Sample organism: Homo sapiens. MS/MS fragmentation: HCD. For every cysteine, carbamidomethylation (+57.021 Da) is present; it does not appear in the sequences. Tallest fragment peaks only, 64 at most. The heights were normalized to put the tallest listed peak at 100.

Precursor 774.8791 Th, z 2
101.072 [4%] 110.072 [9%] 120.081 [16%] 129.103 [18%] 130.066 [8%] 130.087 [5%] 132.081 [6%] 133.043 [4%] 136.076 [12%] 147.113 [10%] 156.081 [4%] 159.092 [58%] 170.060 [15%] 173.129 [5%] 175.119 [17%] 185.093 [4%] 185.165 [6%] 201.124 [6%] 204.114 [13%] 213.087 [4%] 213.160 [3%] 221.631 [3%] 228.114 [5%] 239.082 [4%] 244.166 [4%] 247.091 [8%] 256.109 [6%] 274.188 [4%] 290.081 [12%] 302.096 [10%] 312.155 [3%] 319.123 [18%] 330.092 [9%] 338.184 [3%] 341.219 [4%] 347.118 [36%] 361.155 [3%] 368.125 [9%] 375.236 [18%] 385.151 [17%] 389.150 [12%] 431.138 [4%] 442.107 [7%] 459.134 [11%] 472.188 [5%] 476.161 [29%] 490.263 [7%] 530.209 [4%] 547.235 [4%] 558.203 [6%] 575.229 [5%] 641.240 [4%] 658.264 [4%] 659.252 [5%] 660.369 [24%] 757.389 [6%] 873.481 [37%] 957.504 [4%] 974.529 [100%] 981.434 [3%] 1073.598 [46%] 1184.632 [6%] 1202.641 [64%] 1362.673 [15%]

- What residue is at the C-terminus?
  Arginine, R.

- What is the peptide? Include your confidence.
  WCEVTVNGLDTVR, probability 0.99

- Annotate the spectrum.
  imm(C(cam)) (133.043), imm(W) (159.092), int. VT-CO (173.129), y1 (175.119), int. VT (201.124), y2 (274.188), int. CE (290.081), a2 (319.123), b2 (347.118), y3 (375.236), int. CEV (389.150), b3 (476.161), y4 (490.263), a4 (547.235), b4 (575.229), b5-H2O (658.264), y6 (660.369), y7-NH3 (757.389), y8 (873.481), y9-NH3 (957.504), y9 (974.529), y10 (1073.598), y11-H2O (1184.632), y11 (1202.641), y12 (1362.673)

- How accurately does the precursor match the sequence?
  The computed m/z is 774.8774; the error is therefore +2.2 ppm.